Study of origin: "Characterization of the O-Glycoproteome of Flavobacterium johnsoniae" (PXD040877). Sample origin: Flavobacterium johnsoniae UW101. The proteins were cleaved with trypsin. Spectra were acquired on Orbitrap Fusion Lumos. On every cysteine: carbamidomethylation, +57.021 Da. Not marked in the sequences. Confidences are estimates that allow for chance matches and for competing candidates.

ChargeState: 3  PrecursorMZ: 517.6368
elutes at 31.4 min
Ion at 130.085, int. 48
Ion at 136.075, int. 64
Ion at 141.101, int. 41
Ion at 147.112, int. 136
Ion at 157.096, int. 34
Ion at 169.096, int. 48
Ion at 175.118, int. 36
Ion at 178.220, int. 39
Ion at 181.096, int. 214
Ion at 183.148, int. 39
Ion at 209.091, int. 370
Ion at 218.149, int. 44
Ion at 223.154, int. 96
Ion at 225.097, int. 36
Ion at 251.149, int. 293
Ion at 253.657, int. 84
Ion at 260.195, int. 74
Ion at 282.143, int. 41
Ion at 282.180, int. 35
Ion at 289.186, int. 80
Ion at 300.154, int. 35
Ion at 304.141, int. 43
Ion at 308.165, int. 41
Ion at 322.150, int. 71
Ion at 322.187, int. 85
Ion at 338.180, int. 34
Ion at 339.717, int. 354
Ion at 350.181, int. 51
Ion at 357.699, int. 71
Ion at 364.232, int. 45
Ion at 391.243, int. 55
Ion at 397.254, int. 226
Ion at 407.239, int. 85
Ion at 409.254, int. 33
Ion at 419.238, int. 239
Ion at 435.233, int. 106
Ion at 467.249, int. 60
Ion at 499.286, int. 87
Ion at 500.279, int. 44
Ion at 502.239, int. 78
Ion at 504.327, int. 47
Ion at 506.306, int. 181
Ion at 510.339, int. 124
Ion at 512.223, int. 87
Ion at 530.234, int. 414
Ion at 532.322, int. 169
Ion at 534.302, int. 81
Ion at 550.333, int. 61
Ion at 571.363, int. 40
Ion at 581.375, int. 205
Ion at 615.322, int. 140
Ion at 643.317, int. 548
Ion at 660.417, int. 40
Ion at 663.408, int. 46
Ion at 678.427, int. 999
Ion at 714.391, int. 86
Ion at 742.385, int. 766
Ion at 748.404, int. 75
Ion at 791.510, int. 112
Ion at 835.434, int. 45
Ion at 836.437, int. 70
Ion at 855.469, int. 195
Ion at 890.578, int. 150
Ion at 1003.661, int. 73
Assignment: EPPSHIVLPAIHLK [very strong]
PTMs: none; Theoretical neutral mass: 1549.8980 Da; Intensity explained: 74%; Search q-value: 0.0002; Protein's organism: Flavobacterium johnsoniae; Observed mass: 1549.889 Da; Residues whose order the peaks leave open: E1-H5
Annotated peaks: 130.09 is y1-NH3, 141.10 is int. PA-CO, 147.11 is y1, 169.10 is int. PA, 209.09 is b2-H2O, 223.15 is int. HI-CO, 225.10 is int. SH, 251.15 is int. HI, 260.20 is y2, 282.14 is int. PPS, 282.18 is int. LPA, 304.14 is int. PSH-H2O, 322.15 is int. PSH, 322.19 is int. AIH, 338.18 is int. SHI, 339.72 is y6(2+), 364.23 is int. IHL, 397.25 is y3, 419.24 is int. PAIH, 435.23 is int. PSHI, 510.34 is y4, 530.23 is b5-H2O, 532.32 is int. PAIHL, 534.30 is int. PSHIV, 581.38 is y5, 643.32 is b6-H2O, 678.43 is y6, 742.39 is b7-H2O, 791.51 is y7, 855.47 is b8-H2O, 890.58 is y8, 1003.66 is y9